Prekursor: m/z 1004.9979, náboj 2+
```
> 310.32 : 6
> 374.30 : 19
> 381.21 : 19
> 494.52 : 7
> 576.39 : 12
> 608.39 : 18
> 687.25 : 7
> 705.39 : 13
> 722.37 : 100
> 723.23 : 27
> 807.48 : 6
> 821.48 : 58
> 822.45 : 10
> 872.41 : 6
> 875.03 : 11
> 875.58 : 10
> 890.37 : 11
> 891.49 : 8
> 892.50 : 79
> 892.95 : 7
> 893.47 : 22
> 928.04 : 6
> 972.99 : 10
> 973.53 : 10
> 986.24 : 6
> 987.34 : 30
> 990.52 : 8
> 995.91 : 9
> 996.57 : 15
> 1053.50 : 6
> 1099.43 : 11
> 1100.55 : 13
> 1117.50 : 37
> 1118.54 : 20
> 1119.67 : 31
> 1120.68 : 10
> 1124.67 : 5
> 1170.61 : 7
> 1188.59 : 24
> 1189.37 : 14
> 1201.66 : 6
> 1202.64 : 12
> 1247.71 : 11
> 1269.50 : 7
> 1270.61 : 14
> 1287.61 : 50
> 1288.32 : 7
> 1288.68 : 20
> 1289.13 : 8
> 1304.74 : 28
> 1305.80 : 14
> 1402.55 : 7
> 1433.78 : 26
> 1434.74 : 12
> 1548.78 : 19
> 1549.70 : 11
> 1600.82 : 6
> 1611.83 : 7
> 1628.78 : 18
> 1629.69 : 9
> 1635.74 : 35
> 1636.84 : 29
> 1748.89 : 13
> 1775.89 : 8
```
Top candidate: M[Oxidation]LLSDEGQNLAVNNLFSK (very high, 99%)
Modified residues: oxidation on M1 | Elemental formula: C86H141N23O30S | Theoretical neutral mass: 2007.9935 Da | Backbone bonds with an ion: 13 of 17 | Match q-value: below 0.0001 | Source protein: PBP domain-containing protein (AB1Y20_002553, A0AB34J9D1) | Residues: 324-341 | Species: Prymnesium parvum | Order taken from the database: M1-L2, N9-L10, N14-L15, S17-K18
Peak annotations:
```
> 310.32 : 6 <unassigned>
> 374.30 : 19 <b3>
> 381.21 : 19 <y3>
> 494.52 : 7 <unassigned>
> 576.39 : 12 <b5>
> 608.39 : 18 <y5>
> 687.25 : 7 <b6-H2O>
> 705.39 : 13 <b6 or y6-NH3>
> 722.37 : 100 <y6>
> 723.23 : 27 <y6 isotope>
> 807.48 : 6 <unassigned>
> 821.48 : 58 <y7>
> 822.45 : 10 <y7 isotope>
> 872.41 : 6 <b8-H2O>
> 875.03 : 11 <y16++>
> 875.58 : 10 <unassigned>
> 890.37 : 11 <b8>
> 891.49 : 8 <b8 isotope>
> 892.50 : 79 <y8>
> 892.95 : 7 <unassigned>
> 893.47 : 22 <unassigned>
> 928.04 : 6 <unassigned>
> 972.99 : 10 <unassigned>
> 973.53 : 10 <unassigned>
> 986.24 : 6 <unassigned>
> 987.34 : 30 <b9-NH3>
> 990.52 : 8 <unassigned>
> 995.91 : 9 <precursor-H2O++>
> 996.57 : 15 <unassigned>
> 1053.50 : 6 <unassigned>
> 1099.43 : 11 <b10-H2O>
> 1100.55 : 13 <b10-NH3>
> 1117.50 : 37 <b10>
> 1118.54 : 20 <b10 isotope>
> 1119.67 : 31 <y10>
> 1120.68 : 10 <y10 isotope>
> 1124.67 : 5 <unassigned>
> 1170.61 : 7 <b11-H2O>
> 1188.59 : 24 <b11>
> 1189.37 : 14 <unassigned>
> 1201.66 : 6 <unassigned>
> 1202.64 : 12 <unassigned>
> 1247.71 : 11 <y11>
> 1269.50 : 7 <b12-H2O>
> 1270.61 : 14 <b12-NH3>
> 1287.61 : 50 <b12>
> 1288.32 : 7 <unassigned>
> 1288.68 : 20 <unassigned>
> 1289.13 : 8 <unassigned>
> 1304.74 : 28 <y12>
> 1305.80 : 14 <y12 isotope>
> 1402.55 : 7 <unassigned>
> 1433.78 : 26 <y13>
> 1434.74 : 12 <y13 isotope>
> 1548.78 : 19 <y14>
> 1549.70 : 11 <y14 isotope>
> 1600.82 : 6 <a15>
> 1611.83 : 7 <b15-NH3>
> 1628.78 : 18 <b15>
> 1629.69 : 9 <b15 isotope>
> 1635.74 : 35 <y15>
> 1636.84 : 29 <y15 isotope>
> 1748.89 : 13 <y16>
> 1775.89 : 8 <b16>
```

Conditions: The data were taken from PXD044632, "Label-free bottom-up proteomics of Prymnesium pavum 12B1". Organism: Prymnesium parvum. Sample conditions: strain: 12B1; material: lyophilized cell pellet; extract: tryptic peptides (urea/SDS lysate). Cleavage enzyme: trypsin. Spectra were recorded on Orbitrap Fusion using CID fragmentation. Fragment masses are of low resolution, good to about 0.5 m/z.